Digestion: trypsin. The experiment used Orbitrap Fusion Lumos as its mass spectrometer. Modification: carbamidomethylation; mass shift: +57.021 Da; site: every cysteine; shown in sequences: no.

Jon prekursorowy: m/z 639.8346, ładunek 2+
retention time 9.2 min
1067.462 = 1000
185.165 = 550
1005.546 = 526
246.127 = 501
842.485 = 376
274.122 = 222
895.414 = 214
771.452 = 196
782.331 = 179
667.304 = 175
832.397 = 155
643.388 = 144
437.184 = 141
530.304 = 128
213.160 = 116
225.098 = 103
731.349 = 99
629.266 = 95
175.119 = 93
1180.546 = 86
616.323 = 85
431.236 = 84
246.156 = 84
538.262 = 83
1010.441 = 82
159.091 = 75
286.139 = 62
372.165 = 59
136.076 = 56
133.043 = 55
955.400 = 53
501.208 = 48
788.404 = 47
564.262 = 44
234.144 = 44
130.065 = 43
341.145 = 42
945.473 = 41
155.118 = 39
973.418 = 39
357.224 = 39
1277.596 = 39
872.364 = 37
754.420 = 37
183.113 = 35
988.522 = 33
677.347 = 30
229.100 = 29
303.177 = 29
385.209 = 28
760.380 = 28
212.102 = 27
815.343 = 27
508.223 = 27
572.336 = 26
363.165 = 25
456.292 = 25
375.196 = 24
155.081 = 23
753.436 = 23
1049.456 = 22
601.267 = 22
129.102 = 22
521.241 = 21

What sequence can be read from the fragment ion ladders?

Precursor record: m/z 639.8346 | charge 2+ | neutral mass 1277.655 Da.

The y ladder begins at 19.018 (water plus a proton) and is read from the C-terminus:
y1 175.119: +156.101 = R
y2 303.177: +128.058 = Q
y3 431.236: +128.059 = Q
y4 530.304: +99.068 = V
y5 643.388: +113.084 = L/I
y6 771.452: +128.064 = Q
y7 842.485: +71.033 = A
y8 1005.546: +163.061 = Y
Delta mass, final y ion to intact peptide (MH+): 273.12 = possibly C(+57.02) + L/I, or S + W

With a proton (1.007) as the starting point, the b ladder from the N-terminus reads:
b2 274.122: +273.115 = possibly C(+57.02) + L/I, or S + W
b3 437.184: +163.062 = Y
b4 508.223: +71.039 = A

That gives {273.115}YAQLVQQR; these steps do not settle the rest. L = Leu or Ile.

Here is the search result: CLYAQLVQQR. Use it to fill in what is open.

- C(cam)L: calculated 273.115, observed 273.115
Calculated mass 1277.655 Da; observed 1277.655 Da.

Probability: 0.99
Ions assigned: y1 175.119; y2 303.177; y3 431.236; y4 530.304; y5 643.388; y6 771.452; y7 842.485; y8 1005.546; b2 274.122; b3 437.184; b4 508.223; y6-NH3 754.420; y8-NH3 988.522; b6-H2O 731.349; a1 133.043; a2 246.127; YAQ internal 363.165; imm(Y) 136.076